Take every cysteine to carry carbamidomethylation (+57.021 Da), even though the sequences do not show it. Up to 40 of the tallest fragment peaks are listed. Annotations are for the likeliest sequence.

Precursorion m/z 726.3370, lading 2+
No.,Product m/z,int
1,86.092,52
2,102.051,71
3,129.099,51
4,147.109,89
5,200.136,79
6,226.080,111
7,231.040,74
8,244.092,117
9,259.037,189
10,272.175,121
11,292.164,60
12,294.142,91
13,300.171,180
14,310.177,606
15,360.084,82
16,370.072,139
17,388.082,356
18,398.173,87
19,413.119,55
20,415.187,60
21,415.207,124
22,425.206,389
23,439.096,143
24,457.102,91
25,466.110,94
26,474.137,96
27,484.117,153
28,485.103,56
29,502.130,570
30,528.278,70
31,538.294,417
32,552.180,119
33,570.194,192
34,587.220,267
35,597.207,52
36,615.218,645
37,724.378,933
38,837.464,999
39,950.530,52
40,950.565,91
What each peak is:
| m/z | ion |
|---|---|
| 310.18 | y2 |
| 292.16 | y2-H2O |
Candidate: EMMKHAWNNYK
Conf.: 60%
Measured neutral mass: 1450.659 Da

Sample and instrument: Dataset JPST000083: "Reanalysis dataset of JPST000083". Organism of origin: Homo sapiens. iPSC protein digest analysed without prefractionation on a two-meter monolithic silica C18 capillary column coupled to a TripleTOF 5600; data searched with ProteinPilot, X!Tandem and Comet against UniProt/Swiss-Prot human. Conditions of this sample: strain: 414C2 induced pluripotent stem cell line; material: cells. The protease used was trypsin. Acquired on TripleTOF 5600.